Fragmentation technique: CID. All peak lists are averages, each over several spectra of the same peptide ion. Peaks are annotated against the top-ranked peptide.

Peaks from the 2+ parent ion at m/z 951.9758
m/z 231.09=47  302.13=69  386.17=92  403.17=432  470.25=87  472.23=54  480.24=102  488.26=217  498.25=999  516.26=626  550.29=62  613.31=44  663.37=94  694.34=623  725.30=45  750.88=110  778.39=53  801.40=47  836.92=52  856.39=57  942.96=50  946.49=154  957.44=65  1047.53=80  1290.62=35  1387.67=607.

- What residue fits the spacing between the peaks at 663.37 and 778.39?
  They sit 115.02 apart, and that matches aspartate (D) (residue mass 115.03).

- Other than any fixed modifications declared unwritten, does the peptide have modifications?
  No, there is none to report.

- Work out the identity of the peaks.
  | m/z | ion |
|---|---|
| 550.29 | y(5) |
| 663.37 | y(6) +L |
| 778.39 | y(7) +D |
| 946.49 | y(9) +PA |
| 1047.53 | y(10) +T |
| 1290.62 | y(13) +GGE |
| 1387.67 | y(14) +P |
| 694.34 | y(14)^2 |
| 750.88 | y(15)^2 +I |
| 801.40 | y(16)^2 +T |
| 836.92 | y(17)^2 +A |
| 231.09 | b(2) +TE |
| 302.13 | b(3) +A |
| 403.17 | b(4) +T |
| 516.26 | b(5) +I |
| 613.31 | b(6) +P |
| 856.39 | b(9) +GGE |
| 957.44 | b(10) +T |
| 498.25 | b(5)-18 |
| 488.26 | a(5) |
| 942.96 | p-18^2 |

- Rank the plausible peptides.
  #1 TEATIPGGETPADLGQAFK, probability 0.99

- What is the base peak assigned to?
  Ion: b(5)-18. m/z: 498.25. Corresponds to the first 5 residues (TEATI), charge 1+ after loss of water.

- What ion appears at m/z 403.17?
  mz=403.17; ion=b(4); description=the first 4 residues (TEAT), charge 1+

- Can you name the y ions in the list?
  y5, y6, y7, y9, y10, y13, y14, y15, y16 and y17.

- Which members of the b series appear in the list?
  b2, b3, b4, b5, b6, b9 and b10.